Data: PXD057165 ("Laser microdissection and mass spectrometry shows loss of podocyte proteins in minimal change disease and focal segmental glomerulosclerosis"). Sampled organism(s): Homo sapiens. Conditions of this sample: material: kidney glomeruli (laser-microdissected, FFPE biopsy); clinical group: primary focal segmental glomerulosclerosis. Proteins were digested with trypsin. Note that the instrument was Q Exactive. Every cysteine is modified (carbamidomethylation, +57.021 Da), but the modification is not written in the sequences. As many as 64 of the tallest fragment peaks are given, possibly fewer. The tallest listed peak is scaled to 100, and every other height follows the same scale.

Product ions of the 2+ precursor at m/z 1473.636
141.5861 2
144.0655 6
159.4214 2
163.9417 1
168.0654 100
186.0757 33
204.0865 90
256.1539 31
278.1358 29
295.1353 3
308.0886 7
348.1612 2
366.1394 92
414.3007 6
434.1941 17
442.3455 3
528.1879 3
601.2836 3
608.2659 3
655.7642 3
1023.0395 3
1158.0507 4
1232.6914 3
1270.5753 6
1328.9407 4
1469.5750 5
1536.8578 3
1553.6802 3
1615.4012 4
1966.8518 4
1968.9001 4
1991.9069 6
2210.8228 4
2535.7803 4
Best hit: none found
Measured neutral mass: 2945.257 Da